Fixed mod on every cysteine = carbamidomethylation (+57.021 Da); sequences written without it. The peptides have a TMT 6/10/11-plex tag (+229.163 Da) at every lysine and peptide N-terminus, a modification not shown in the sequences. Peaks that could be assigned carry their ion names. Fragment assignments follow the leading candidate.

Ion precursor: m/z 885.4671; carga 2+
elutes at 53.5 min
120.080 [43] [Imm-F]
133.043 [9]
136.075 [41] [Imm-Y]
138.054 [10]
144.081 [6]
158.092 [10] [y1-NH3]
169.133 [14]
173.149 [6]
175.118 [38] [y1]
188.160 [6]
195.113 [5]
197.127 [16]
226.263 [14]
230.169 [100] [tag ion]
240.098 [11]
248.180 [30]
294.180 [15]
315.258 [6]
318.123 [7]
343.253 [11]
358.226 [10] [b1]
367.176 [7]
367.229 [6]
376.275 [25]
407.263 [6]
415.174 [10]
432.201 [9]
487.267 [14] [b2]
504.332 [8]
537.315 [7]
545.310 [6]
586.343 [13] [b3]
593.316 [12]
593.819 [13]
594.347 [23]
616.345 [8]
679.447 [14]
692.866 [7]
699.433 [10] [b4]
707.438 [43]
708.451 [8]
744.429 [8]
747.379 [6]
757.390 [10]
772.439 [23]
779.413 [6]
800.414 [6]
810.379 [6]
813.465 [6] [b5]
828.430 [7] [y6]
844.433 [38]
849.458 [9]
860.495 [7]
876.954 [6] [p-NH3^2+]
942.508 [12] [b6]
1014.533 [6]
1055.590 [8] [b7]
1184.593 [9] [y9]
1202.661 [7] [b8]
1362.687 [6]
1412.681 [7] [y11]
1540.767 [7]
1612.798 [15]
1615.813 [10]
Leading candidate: QEVINELFYTER [high]
Molecular formula: C77[13C]4H125N18[15N]O25 | Calculated monoisotopic mass: 1768.9199 Da | Cleavages seen: 9 of 11 | Species: Homo sapiens | Order not shown by the fragments: Y9-E11

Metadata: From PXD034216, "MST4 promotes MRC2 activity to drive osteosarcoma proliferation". The sample analysed here came from Homo sapiens. Sample details: strain: SaOS-2; material: osteosarcoma cells; tmt mix: MST4 overexpression and empty vector control, three replicates each. Proteolytic enzyme: trypsin. Peptides were fragmented with HCD and the spectra were recorded on Orbitrap Fusion.